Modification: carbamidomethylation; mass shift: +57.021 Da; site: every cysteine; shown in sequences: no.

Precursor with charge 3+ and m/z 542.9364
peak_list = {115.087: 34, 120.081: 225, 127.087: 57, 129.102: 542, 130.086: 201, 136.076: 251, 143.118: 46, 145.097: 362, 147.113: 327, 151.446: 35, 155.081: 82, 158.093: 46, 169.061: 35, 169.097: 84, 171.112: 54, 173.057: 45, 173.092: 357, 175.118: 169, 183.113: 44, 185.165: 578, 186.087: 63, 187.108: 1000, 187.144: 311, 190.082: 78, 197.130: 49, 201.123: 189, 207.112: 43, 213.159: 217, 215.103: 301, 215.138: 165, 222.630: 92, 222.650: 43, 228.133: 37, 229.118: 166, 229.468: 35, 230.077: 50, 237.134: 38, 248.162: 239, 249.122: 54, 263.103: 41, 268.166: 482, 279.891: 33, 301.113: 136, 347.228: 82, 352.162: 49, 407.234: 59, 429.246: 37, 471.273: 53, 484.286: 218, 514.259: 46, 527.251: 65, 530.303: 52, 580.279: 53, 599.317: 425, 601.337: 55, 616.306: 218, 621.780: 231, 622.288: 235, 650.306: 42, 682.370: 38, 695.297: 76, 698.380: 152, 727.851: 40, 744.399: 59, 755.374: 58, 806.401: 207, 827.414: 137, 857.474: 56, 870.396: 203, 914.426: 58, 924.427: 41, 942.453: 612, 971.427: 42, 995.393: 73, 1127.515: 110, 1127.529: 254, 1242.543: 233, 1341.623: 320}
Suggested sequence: ATLVDGQDEVDHVTK
Confidence in the match: 99%
Modifications: none | Molecular formula: C68H111N19O27 | Calculated mass: 1625.7897 Da | Explained intensity: 75% | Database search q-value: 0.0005
Labelled peaks: {"y1-H2O": 129.102, "y1-NH3": 130.086, "a2": 145.097, "y1": 147.113, "b2-H2O": 155.081, "internal GQ-CO": 158.093, "internal DG": 173.057, "b2": 173.092, "internal VT-H2O": 183.113, "internal LV-CO": 185.165, "internal GQ": 186.087, "internal VD-CO": 187.108, "internal TL-CO": 187.144, "internal TL-H2O": 197.130, "internal VT": 201.123, "internal LV": 213.159, "internal VD": 215.103, "internal TL": 215.138, "internal EV": 229.118, "internal HV": 237.134, "y2": 248.162, "b3-H2O": 268.166, "internal DGQ": 301.113, "y3": 347.228, "internal VDH": 352.162, "y4": 484.286, "y9-NH3^2+": 527.251, "y5": 599.317, "y11^2+": 621.780, "y11^2+ M+1": 622.288, "y6": 698.380, "y13^2+": 727.851, "y7": 827.414, "y8-H2O": 924.427, "y8": 942.453, "y10": 1127.529, "y11": 1242.543, "y12": 1341.623}

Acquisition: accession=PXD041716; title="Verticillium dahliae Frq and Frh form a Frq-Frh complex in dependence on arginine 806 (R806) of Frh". Sample organism: Verticillium dahliae JR2. The sample: strain: JR2; material: mycelium; medium: simulated xylem medium; time: 2 days; extract: GFP pull-down eluate. The proteins underwent trypsin digestion. For these measurements the instrument was Q Exactive HF. Fragment m/z values are singly charged equivalents where a charge could be assigned, and as recorded otherwise.